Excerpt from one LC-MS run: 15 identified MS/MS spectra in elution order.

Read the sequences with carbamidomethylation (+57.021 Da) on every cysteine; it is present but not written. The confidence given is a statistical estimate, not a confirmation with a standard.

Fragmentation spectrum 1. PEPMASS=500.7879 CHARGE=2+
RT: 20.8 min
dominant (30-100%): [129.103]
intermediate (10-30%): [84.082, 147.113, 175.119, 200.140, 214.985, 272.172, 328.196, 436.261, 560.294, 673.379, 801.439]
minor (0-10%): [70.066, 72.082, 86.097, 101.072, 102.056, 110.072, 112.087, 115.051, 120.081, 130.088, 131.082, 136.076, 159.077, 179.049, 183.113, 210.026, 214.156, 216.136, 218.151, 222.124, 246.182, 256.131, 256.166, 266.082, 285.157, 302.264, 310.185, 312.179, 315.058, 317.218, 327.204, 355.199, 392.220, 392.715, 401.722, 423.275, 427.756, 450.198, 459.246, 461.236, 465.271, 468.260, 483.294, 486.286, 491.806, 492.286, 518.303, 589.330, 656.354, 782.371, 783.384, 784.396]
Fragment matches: 801.44 y6 | 175.12 y1 | 673.38 y5 | 84.08 immonium K-NH3 | 200.14 b2 | 560.29 y4 | 328.20 b3 | 110.07 immonium H | 86.10 immonium L/I | 465.27 y7(2+) | 310.19 b3-H2O | 101.07 immonium Q | 120.08 immonium F | 183.11 b2-NH3 | 312.18 y2 | 112.09 immonium R-NH3 | 459.25 y3 | 656.35 y5-NH3 | 392.22 y6-H2O(2+) | 423.28 b4-H2O
Peptide candidates:
  AKQITFHR | confident
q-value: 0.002
Source protein: GTP-binding nuclear protein (RAN, D7G7A6)
Protein positions: 130-137
Observed mass: 999.561 Da

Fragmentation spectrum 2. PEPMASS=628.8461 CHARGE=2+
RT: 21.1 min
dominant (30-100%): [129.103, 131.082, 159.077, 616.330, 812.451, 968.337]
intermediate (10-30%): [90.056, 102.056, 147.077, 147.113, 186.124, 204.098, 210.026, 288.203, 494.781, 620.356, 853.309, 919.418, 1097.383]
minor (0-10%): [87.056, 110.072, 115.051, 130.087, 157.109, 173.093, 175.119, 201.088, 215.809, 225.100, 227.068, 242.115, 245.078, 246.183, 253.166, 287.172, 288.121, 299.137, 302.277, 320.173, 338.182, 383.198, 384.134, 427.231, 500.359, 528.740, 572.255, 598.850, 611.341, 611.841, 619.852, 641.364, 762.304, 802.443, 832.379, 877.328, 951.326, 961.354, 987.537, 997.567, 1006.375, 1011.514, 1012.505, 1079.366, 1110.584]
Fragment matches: 131.08 a2 | 159.08 b2 | 129.10 y1-H2O | 812.45 y8 | 616.33 y6 | 102.06 immonium E | 147.11 y1 | 287.17 internal TGK | 246.18 y2 | 299.14 b4-H2O | 242.12 b3-H2O | 641.36 b7 | 1011.51 b11 | 130.09 y1-NH3 | 1110.58 b12 | 997.57 y10 | 427.23 b5-H2O
Peptide candidates:
  GTTGKPVPGSEVK | confident
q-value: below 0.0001
Source protein: Long chain acyl-CoA synthetase (LACS, D7FZ64)
Protein positions: 482-494
Observed mass: 1255.678 Da

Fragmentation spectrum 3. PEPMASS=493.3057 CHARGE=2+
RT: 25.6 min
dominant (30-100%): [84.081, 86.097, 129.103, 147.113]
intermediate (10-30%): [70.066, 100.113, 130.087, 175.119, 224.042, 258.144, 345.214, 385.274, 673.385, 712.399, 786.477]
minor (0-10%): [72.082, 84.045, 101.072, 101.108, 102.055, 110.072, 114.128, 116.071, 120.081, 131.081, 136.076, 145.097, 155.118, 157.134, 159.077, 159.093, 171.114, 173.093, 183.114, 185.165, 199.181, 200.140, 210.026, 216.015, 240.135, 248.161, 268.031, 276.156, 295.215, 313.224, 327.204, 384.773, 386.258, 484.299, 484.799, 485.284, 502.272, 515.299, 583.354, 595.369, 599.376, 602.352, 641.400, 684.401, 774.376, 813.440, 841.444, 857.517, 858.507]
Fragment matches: 129.10 y1-H2O | 84.08 immonium K-NH3 | 147.11 y1 | 86.10 immonium L/I | 345.21 y3 | 130.09 y1-NH3 | 70.07 immonium P | 258.14 internal SGL | 786.48 y8 | 673.39 y7 | 857.52 y9 | 101.11 a1 | 200.14 b2 | 641.40 b7 | 484.80 p-NH3(2+) | 602.35 y6 | 183.11 b2-NH3 | 248.16 y2 | 240.14 internal SGL-H2O | 313.22 b3 | 327.20 y3-H2O | 484.30 p-H2O(2+) | 295.22 b3-H2O
Peptide candidates:
  KAIASGLPTK | confident
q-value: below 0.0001
Source protein: non-specific serine/threonine protein kinase (Esi_0060_0082, D8LQT3)
Protein positions: 293-302
Observed mass: 984.597 Da

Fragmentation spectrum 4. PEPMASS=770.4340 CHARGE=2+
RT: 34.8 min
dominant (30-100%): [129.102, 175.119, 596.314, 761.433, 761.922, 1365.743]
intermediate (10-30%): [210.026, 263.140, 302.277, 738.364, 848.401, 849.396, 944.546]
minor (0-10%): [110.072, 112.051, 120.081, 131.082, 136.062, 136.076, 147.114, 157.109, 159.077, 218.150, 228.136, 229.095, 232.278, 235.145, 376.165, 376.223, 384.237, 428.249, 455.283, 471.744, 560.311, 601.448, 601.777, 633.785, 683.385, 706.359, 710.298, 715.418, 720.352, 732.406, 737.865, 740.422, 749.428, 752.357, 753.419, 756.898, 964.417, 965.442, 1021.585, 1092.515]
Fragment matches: 761.92 p-NH3(2+) | 175.12 y1 | 596.31 b5 | 1365.74 b12 | 761.43 p-H2O(2+) | 944.55 y8 | 706.36 b6-H2O | 1021.59 b9 | 683.39 b12(2+) | 384.24 b3 | 157.11 y1-H2O | 228.14 internal LN
Peptide candidates:
  RLNPDQLAIKTDR | fairly confident
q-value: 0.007
Source protein: Ribosomal protein L35, isoform CRA_b (Esi_0026_0025, D8LJI2)
Protein positions: 94-106
Observed mass: 1538.853 Da

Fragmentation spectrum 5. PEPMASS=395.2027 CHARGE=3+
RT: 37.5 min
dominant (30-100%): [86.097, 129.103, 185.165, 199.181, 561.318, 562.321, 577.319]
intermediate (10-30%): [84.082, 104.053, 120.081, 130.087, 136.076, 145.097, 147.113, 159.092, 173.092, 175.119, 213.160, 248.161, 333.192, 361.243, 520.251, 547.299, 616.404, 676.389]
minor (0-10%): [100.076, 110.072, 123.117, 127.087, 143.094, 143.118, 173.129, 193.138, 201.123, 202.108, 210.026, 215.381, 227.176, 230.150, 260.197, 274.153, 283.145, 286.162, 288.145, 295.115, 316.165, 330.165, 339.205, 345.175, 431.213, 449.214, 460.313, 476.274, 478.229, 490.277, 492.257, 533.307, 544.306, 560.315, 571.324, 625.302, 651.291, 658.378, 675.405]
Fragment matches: 129.10 y1-H2O | 136.08 immonium Y | 147.11 y1 | 84.08 immonium K-NH3 | 333.19 y2 | 520.25 b4 | 104.05 immonium M | 159.09 immonium W | 130.09 y1-NH3 | 533.31 y4 | 449.21 b3 | 316.17 y2-NH3 | 492.26 a4 | 651.29 b5
Peptide candidates:
  YREAMTVWK | confident
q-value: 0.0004
Source protein: High mobility group protein (HMG, D8LKV0)
Protein positions: 200-208
Observed mass: 1182.586 Da

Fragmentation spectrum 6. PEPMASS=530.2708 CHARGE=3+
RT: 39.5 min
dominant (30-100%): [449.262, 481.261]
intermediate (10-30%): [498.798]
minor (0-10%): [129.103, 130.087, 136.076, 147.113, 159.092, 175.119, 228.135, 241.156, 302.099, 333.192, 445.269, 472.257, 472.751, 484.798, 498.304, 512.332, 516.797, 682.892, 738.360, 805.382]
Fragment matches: 738.36 y12(2+) | 129.10 y1-H2O | 147.11 y1 | 333.19 y2 | 130.09 y1-NH3 | 159.09 immonium W | 805.38 y6
Peptide candidates:
  IGEDIQKNTQEWK | fairly confident
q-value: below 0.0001
Source protein: 60S ribosomal protein L12 (Esi_0194_0014, D7FPM0)
Protein positions: 42-54
Observed mass: 1587.791 Da

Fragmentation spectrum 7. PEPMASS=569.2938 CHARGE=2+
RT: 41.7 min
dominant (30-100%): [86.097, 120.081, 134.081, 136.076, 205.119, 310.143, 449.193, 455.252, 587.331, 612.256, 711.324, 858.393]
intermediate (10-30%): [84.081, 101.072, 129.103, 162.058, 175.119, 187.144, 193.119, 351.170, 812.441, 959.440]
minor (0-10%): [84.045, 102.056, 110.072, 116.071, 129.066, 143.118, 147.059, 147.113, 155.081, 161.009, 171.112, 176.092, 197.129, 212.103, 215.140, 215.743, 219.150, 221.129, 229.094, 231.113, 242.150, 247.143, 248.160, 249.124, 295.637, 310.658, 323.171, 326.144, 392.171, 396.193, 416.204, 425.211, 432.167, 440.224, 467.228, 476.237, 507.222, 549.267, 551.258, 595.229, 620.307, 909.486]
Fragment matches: 587.33 y5 | 120.08 immonium F | 455.25 y8(2+) | 812.44 y7 | 175.12 y1 | 101.07 immonium Q | 326.14 b5 | 229.09 b4 | 909.49 y8 | 84.05 immonium Q-NH3 | 551.26 b7
Peptide candidates:
  GGGGPPQPPFAR | fairly confident
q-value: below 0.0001
Source protein: Uncharacterized protein (Esi_0174_0012, D8LGL6)
Protein positions: 12-23
Observed mass: 1136.573 Da

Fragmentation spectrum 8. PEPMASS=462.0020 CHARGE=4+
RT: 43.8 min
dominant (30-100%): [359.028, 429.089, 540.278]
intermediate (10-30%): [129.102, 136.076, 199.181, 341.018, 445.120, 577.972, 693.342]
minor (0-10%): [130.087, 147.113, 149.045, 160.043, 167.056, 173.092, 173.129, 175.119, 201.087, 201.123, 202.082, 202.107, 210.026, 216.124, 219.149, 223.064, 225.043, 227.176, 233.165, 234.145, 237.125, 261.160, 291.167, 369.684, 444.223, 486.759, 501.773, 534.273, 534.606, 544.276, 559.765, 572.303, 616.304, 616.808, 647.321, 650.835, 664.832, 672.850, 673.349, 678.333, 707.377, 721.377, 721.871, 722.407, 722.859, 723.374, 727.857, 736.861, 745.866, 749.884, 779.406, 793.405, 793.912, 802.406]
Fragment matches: 540.28 y14(3+) | 577.97 y15(3+) | 199.18 a2 | 129.10 y1-H2O | 147.11 y1 | 130.09 y1-NH3 | 291.17 y3 | 234.15 y2 | 227.18 b2 | 486.76 y9(2+) | 544.28 y10(2+) | 673.35 b11(2+) 13C | 672.85 b11(2+) | 678.33 y12-NH3(2+) | 721.38 b12(2+)
Peptide candidates:
  LIFVREDREEGPIGSK | confident
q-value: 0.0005
Source protein: RRM domain-containing protein (Esi_0055_0022, D7G466)
Protein positions: 331-346
Observed mass: 1843.979 Da

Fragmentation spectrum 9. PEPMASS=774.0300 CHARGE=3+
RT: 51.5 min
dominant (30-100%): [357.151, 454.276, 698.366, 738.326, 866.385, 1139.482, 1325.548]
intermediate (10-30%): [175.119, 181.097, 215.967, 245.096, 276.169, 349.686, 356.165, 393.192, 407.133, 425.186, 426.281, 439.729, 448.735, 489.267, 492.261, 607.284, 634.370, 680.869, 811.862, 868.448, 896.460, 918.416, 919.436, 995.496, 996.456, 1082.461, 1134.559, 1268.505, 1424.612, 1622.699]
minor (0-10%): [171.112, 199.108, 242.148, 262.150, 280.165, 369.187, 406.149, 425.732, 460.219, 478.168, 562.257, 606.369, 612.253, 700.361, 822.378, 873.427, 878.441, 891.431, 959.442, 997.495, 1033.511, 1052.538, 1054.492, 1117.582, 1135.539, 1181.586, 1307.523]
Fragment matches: 454.28 b4 | 698.37 b6 | 1325.55 y12 | 1139.48 y10 | 738.33 y6 | 866.39 y7 | 245.10 internal PM[Oxidation] | 607.28 y5 | 492.26 y4 | 439.73 b8-H2O(2+) | 393.19 y3 | 181.10 internal TP-H2O | 175.12 y1 | 426.28 a4 | 349.69 b6(2+) | 634.37 b6-CH4SO | 1082.46 y9 | 276.17 b5(2+) | 425.19 y7-NH3(2+) | 1424.61 y13 | 896.46 b8 | 489.27 b9-H2O(2+) | 811.86 y15(2+) | 1622.70 y15 | 1268.51 y11 | 448.74 b8(2+) | 878.44 b8-H2O | 262.15 y2 | 1307.52 y12-H2O | 1181.59 b11 | 199.11 internal TP | 1052.54 b10 | 171.11 internal TP-CO
Peptide candidates:
  RTPVPM[Oxidation]PTVGEGSEQMDVMSR | confident
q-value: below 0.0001
Source protein: ATP-dependent Clp protease proteolytic subunit (clpP, D7G5V8)
Protein positions: 61-81
Observed mass: 2319.068 Da

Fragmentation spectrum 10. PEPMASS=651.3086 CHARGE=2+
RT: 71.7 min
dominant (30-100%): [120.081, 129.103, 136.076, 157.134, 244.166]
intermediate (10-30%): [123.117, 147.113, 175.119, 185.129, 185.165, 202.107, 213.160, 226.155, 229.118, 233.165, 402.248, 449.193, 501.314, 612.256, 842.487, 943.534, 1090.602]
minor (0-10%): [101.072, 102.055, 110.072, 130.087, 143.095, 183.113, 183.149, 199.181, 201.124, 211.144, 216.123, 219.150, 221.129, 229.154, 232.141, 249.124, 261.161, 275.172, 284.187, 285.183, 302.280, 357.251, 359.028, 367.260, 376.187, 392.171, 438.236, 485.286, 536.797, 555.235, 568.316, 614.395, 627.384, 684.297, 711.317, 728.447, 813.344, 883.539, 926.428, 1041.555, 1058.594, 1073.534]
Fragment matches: 120.08 immonium F | 129.10 y1-H2O | 136.08 immonium Y | 147.11 y1 | 229.12 b2 | 813.34 y6 | 201.12 a2 | 101.07 immonium Q | 376.19 b3 | 926.43 y7 | 684.30 y5 | 130.09 y1-NH3 | 102.06 immonium E | 438.24 y3 | 275.17 y2
Peptide candidates:
  LDFLEMDYQK | confident
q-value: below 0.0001
Source protein: Uncharacterized protein ycf24 (ycf24, D1J706)
Protein positions: 75-84
Observed mass: 1300.603 Da
Probably mixed in: LVFTNNLVGLGR (2+), giving 175.12 y1 | 213.16 b2 | 232.14 y2 | 402.25 y4 | 501.31 y5 | 614.40 y6 | 842.49 y8 | 943.53 y9 | 1090.60 y10

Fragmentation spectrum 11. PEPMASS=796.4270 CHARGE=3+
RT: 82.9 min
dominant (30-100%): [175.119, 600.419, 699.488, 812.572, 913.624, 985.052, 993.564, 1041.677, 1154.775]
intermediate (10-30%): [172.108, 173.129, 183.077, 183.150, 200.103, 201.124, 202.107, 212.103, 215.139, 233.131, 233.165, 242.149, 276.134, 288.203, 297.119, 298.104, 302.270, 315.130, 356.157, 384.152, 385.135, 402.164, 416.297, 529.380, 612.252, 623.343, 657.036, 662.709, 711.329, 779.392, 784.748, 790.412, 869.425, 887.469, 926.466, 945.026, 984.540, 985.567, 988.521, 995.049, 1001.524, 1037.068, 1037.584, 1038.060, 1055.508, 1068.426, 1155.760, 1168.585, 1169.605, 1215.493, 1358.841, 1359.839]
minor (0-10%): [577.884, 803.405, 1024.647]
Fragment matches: 993.56 y19(2+) | 913.62 y8 | 699.49 y6 | 1041.68 y9 | 600.42 y5 | 812.57 y7 | 175.12 y1 | 1154.78 y10 | 985.05 y19-NH3(2+) | 172.11 a2 | 385.14 b4-NH3 | 200.10 b2 | 402.16 b4 | 183.08 b2-NH3 | 288.20 y2 | 1359.84 y12 13C | 416.30 y3 | 384.15 b4-H2O | 298.10 b3-NH3 | 1215.49 b13-H2O | 529.38 y4 | 297.12 b3-H2O | 1068.43 b12-H2O | 945.03 y18(2+) | 1358.84 y12 | 242.15 internal LQ | 356.16 internal PGSN | 315.13 b3 | 1037.07 y20(2+) | 215.14 internal TL | 577.88 y10(2+) | 1024.65 y9-NH3
Peptide candidates:
  QADSPGSNNGTGFLQTLVALKLR | confident
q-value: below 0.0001
Source protein: Phosphoribulokinase (PRK, D8LBI0)
Protein positions: 392-414
Observed mass: 2386.259 Da

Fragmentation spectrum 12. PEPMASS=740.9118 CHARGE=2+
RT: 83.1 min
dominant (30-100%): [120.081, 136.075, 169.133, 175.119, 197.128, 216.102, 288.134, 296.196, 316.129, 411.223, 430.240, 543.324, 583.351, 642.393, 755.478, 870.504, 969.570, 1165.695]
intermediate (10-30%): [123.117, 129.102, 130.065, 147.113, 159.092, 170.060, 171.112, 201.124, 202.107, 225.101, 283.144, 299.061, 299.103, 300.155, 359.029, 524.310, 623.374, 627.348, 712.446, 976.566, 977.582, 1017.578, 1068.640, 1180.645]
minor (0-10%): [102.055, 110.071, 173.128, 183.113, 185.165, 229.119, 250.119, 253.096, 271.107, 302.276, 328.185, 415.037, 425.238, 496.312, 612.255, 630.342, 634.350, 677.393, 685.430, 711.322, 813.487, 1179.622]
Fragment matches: 197.13 internal PV | 969.57 y9 | 169.13 internal PV-CO | 1165.70 y11 | 870.50 y8 | 430.24 y4 | 642.39 y6 | 583.35 y11(2+) | 411.22 internal PVVD | 316.13 b2 | 543.32 y5 | 755.48 y7 | 175.12 y1 | 296.20 internal PVV | 288.13 a2 | 159.09 immonium W | 524.31 internal PVVDI | 201.12 internal DI-CO | 623.37 internal PVVDIV | 1068.64 y10 | 102.06 immonium E | 328.19 internal VDI | 425.24 internal EPVV | 229.12 internal DI
Peptide candidates:
  WEPVVDIVIPASR | confident
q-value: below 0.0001
Source protein: Poly(A) binding protein, cytoplasmic 4-like (Esi_0018_0154, D7FNP3)
Protein positions: 458-470
Observed mass: 1479.809 Da

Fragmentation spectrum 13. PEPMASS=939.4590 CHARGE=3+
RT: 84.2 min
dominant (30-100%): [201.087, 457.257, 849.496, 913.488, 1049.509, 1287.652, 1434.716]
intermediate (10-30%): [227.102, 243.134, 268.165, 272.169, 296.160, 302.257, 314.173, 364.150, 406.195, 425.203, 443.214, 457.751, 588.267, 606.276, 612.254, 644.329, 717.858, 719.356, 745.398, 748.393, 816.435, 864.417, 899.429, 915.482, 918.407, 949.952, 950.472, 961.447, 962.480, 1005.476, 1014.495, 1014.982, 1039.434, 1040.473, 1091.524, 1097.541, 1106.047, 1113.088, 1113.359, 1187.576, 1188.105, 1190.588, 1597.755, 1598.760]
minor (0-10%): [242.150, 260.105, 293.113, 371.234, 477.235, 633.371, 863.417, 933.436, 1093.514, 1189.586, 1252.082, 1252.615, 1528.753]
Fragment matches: 1287.65 y12 | 201.09 b2 | 1049.51 y19(2+) | 1434.72 y13 | 243.13 internal LE | 644.33 y12(2+) | 314.17 b3 | 425.20 b4-H2O | 1106.05 y20(2+) | 1187.58 y21(2+) | 1598.76 y14 13C | 1005.48 y18-NH3(2+) | 406.20 internal LEY | 1597.76 y14 | 296.16 b3-H2O | 588.27 b5-H2O | 748.39 y7 | 949.95 y17(2+) | 443.21 b4 | 899.43 y16(2+) | 962.48 y9 | 1091.52 y10 | 606.28 b5 | 719.36 b6 | 717.86 y13(2+) | 1190.59 y11 | 1097.54 y20-NH3(2+) | 633.37 y6 | 1252.08 y22(2+) | 293.11 internal EY | 477.24 internal ALEY | 863.42 y8
Peptide candidates:
  EALEYLAQTAEYFPVEVDDRTGATK | confident
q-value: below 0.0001
Source protein: Uncharacterized protein (Esi_0052_0008, D8LP05)
Protein positions: 143-167
Observed mass: 2815.355 Da
Probably mixed in: AYEEM[Oxidation]SAAGIPEYNILIKPAGTDDYLPAGVM[Oxidation]AVPR (4+), giving 272.17 y2 | 364.15 b3 | 745.40 y7 | 816.44 y8 | 913.49 y9 | 1039.43 b10

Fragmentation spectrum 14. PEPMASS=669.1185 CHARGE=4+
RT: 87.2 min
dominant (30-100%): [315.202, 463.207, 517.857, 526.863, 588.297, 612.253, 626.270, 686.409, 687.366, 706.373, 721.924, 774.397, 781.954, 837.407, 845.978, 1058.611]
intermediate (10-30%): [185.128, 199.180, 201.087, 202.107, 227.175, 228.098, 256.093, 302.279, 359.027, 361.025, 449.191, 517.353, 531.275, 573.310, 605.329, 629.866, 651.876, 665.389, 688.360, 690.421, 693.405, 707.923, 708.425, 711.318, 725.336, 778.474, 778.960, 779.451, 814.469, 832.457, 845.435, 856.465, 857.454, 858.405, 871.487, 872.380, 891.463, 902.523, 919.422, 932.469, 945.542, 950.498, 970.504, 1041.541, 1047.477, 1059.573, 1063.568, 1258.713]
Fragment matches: 588.30 y6 | 721.92 b13(2+) | 774.40 y8 | 315.20 y3 | 687.37 y7 | 686.41 b12(2+) | 573.31 b5 | 629.87 b11(2+) | 185.13 b2 | 845.44 y9 | 778.47 b14(2+) | 1063.57 b21-NH3(2+) | 871.49 b16(2+) | 932.47 y10 | 531.28 y5 | 1258.71 b11
Peptide candidates:
  ALKMEKPLYALLALADSASVGTDPAK | confident
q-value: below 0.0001
Source protein: Mitochondrial Processing Peptidase alpha subunit (MPP, D8LCU2)
Protein positions: 380-405
Observed mass: 2672.445 Da
Probably mixed in: IIDFKNTILIMTSNLGSK (3+), giving 227.18 b2 | 706.37 y7 | 832.46 b7 | 837.41 y8 | 945.54 b8 | 950.50 y9

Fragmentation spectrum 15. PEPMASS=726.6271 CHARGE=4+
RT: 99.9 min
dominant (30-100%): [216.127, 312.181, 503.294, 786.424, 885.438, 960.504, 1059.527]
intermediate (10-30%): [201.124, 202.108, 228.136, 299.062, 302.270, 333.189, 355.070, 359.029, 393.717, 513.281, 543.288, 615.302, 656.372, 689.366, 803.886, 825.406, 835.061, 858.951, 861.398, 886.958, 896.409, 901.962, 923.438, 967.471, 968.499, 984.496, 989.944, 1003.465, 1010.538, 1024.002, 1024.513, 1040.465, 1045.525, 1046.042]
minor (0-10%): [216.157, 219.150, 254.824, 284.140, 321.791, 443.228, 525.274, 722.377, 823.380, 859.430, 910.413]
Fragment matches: 960.50 y17(2+) | 885.44 b8 | 786.42 y7 | 1059.53 b19(2+) | 503.29 y5 | 886.96 y16(2+) | 393.72 y7(2+) | 1024.51 b18(2+) 13C | 689.37 y6 | 984.50 b9 | 967.47 b17(2+) | 201.12 internal SI | 1024.00 b18(2+) | 656.37 b6 | 901.96 b16(2+) | 543.29 b5 | 333.19 y3 | 968.50 p(3+) | 228.14 internal IN | 443.23 b8(2+) | 284.14 internal PW | 525.27 b5-H2O | 722.38 p-NH3(4+)
Peptide candidates:
  SRPTTINDVFGSIEREMLAPWGLASR | fairly confident
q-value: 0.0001
Source protein: Small heat shock protein heat shock protein 20 (HSP20, D7FUU6)
Protein positions: 15-40
Observed mass: 2902.479 Da

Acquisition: Taxon: Ectocarpus siliculosus. Sample conditions: strain: Ec32; material: histones from isolated nuclei; extract: acid-extracted histones, SDS-PAGE gel band, protease digest. Digestion: trypsin. MS/MS on Q Exactive HF-X, fragmentation by HCD.